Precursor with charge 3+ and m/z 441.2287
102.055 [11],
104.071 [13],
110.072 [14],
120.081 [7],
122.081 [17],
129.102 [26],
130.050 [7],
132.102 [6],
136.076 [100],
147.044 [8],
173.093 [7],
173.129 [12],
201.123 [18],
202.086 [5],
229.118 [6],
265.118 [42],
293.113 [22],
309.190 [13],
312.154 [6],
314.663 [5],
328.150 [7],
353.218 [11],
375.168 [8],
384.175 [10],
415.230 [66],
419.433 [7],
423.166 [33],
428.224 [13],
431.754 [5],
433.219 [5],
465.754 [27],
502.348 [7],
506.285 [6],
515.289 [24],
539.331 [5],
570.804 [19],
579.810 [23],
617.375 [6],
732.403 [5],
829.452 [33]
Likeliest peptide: YEVTPDDKRKA
Certainty: confident, 99%
Molecular formula: C57H92N16O20; Calculated monoisotopic mass: 1320.6674 Da; Explained intensity: 64%; Cleavages seen: 7 of 10; Protein: G protein-coupled receptor kinase 6 (GRK6, P43250); Position in protein: 90-100; Measured neutral mass: 1320.664 Da
Fragment ions: {"immonium E": 102.06, "immonium Y": 136.08, "y2-NH3": 201.12, "EV internal": 229.12, "a2": 265.12, "b2": 293.11, "y5 2+": 309.19, "y7 2+": 415.23, "y8 2+": 465.75, "y4": 502.35, "y9-H2O 2+": 506.29, "y9 2+": 515.29, "y10-H2O 2+": 570.80, "y10 2+": 579.81, "y5": 617.38, "y6": 732.40, "y7": 829.45}

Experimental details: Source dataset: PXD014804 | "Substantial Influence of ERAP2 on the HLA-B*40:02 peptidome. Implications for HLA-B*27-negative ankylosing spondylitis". The sample was obtained from Homo sapiens. Experimental condition: strain: HMy2.C1R transfected with HLA-B*40:02; material: B lymphoblastoid cells; extract: HLA class I-bound peptides (W6/32 immunoaffinity, acid elution). Digestion enzyme: none used. Note that the data were acquired on Q Exactive with HCD fragmentation.